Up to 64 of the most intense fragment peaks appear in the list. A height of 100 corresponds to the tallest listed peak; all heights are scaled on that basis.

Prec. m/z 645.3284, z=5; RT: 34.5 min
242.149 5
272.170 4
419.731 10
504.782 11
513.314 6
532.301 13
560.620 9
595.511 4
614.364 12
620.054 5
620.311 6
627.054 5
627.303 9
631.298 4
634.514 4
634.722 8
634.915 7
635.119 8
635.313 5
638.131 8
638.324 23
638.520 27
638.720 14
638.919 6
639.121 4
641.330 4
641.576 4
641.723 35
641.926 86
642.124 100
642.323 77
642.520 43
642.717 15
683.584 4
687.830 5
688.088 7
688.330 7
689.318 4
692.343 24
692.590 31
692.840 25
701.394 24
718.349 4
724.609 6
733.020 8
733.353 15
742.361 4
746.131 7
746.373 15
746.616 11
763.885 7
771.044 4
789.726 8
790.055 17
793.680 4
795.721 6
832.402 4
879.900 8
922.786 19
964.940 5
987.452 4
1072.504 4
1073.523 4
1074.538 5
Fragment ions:
* 242.15 = b2+
* 272.17 = y2+
* 419.73 = y7++
* 504.78 = y9++
* 513.31 = y4+
* 560.62 = y15+++
* 614.36 = y5+
* 641.72 = p-H2O^5
* 641.93 = p-NH3^5
* 642.12 = p-NH3^5 isotope
* 642.32 = p-NH3^5 2nd isotope
* 642.52 = p-NH3^5 3rd isotope
* 701.39 = y6+
* 795.72 = b22+++
* 922.79 = y25+++
ID: QLSKPLSERTNSSDSERSPDLGHSTQIPR - probable
Mods: none
Mass error: +1.0 ppm
Explained intensity: 51%
Cleavages seen: 9 of 28
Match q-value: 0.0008
Species: Mus musculus

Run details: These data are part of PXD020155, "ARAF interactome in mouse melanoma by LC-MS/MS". Origin (species): Mus musculus. The sample: strain: NRAS-mutated mouse melanoma cells; material: cultured melanoma cells; medium: HAM F-12 with 10% fetal bovine serum; extract: anti-ARAF immunoprecipitation, on-bead tryptic digest. Digest: trypsin. Spectra were acquired by HCD fragmentation; the instrument was Q Exactive HF-X.